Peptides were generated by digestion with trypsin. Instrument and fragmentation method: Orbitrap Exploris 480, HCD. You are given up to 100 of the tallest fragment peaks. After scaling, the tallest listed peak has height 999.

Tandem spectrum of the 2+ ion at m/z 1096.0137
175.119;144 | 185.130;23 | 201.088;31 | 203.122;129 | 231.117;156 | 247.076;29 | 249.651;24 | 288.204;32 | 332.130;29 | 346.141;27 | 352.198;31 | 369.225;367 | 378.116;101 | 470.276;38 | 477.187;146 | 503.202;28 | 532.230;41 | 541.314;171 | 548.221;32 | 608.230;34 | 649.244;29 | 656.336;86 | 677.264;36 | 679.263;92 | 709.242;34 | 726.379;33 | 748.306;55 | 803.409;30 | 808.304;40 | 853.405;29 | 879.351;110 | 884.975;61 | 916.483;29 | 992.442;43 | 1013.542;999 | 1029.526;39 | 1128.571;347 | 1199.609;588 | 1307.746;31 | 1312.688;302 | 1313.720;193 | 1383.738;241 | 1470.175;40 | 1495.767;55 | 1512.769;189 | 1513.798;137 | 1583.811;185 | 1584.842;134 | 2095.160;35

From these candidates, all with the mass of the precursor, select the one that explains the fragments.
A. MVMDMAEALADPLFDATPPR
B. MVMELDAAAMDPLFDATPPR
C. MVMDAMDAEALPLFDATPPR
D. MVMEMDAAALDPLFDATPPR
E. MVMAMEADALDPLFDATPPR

MVMDMAEALADPLFDATPPR (A). Totals of matched b and y ions: 21 for A, 10 for B, 13 for C, 14 for D and 12 for E.

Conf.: high
Assigned peaks: y9 (1013.542), y11 (1199.609), y3 (369.225), y10 (1128.571), y12 (1312.688), y13 (1383.738), y14 (1512.769), y15 (1583.811), y5 (541.314), b2 (231.117), b4 (477.187), y1 (175.119), a2 (203.122), b8 (879.351), internal MDM (378.116), b6 (679.263), y6 (656.336), y14-NH3 (1495.767), b9 (992.442), b7 (808.304), y4 (470.276), b5 (608.230), internal AE (201.088), y3-NH3 (352.198), y7 (803.409), internal MD (247.076), internal MAE (332.130), y8 (916.483), internal AL (185.130)